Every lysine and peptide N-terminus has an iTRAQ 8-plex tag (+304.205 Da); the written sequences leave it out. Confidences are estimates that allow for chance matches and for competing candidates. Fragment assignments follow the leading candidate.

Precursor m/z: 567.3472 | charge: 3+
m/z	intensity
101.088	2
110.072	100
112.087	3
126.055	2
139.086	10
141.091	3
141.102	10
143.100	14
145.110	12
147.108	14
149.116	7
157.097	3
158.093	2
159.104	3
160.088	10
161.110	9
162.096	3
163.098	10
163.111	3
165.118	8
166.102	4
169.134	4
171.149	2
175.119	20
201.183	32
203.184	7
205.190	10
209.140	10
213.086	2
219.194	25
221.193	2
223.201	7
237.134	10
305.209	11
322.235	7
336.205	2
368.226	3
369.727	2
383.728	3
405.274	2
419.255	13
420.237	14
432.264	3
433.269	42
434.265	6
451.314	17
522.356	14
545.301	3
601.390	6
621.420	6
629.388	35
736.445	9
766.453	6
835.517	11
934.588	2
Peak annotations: 451.314 -> y1 +K, 522.356 -> y2 +A, 621.420 -> y3 +V, 736.445 -> y4 +D, 835.517 -> y5 +V, 934.588 -> y6 +V, 433.269 -> b1 +Q, 629.388 -> b3 +PV, 766.453 -> b4 +H, 383.728 -> b4^2, 405.274 -> a1, 601.390 -> a3, 209.140 -> VH-28 internal, 237.134 -> VH internal, 110.072 -> immonium H, 305.209 -> whole tag
Sequence: QPVHVVDVAK [very high, 99%]
PTMs: only the fixed ones; Chemical formula: C63[13C]14H130N20[15N]2O20; Matched intensity: 49%; Bonds covered: 8 of 9; Protein: NADH dehydrogenase [ubiquinone] 1 alpha subcomplex subunit 9, mitochondrial (A0A3Q1EFK6); Residues: 242-251; Residues the ladder does not order: P2-V3

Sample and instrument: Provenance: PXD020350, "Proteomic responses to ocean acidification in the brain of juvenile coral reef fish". Taxon: Acanthochromis polyacanthus. The sample: material: whole brain; time: juvenile, 5 weeks old; extract: protein, tryptic peptides, SCX fractionated; mixed channels: control and elevated CO2 (short-term, long-term, inter-generational) for sensitive and tolerant parental phenotypes. Proteolytic enzyme: trypsin. Acquisition instrument: Q Exactive HF.